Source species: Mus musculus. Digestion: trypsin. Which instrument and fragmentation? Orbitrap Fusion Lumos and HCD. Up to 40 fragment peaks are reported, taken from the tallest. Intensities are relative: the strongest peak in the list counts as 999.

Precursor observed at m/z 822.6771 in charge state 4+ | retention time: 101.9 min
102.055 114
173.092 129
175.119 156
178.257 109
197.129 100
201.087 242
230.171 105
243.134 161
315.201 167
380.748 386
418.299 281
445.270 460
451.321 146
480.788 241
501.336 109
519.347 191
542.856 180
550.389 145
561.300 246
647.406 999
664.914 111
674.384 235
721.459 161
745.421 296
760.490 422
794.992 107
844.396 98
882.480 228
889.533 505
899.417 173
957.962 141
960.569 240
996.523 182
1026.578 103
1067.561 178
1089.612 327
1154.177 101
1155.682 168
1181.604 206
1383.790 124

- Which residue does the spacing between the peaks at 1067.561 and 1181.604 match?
  Observed difference: 114.043. Matching residue: asparagine (N). Residue mass: 114.043.

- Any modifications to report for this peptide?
  Yes. On the peptide: a TMTpro tag on the N-terminus.

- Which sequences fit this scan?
  (tmtpro)-LTQLEAELTAVQDENFNANHALSGLER, probability 99%

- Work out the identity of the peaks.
  b3 at 647.406, b5 at 889.533, b4 at 760.490, b7 at 1089.612, y7 at 745.421, b1 at 418.299, y5 at 561.300, int. EA at 201.087, b6 at 960.569, y6 at 674.384, y8 at 882.480, y11 at 1181.604, b2 at 519.347, y9 at 996.523, y10 at 1067.561, y16-NH3++ at 899.417, int. LE at 243.134, y1 at 175.119, int. TA at 173.092, E immonium at 102.055, b2-H2O at 501.336

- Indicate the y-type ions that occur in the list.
  y1, y5, y6, y7, y8, y9, y10 and y11.

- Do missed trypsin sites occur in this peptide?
  Count: 0.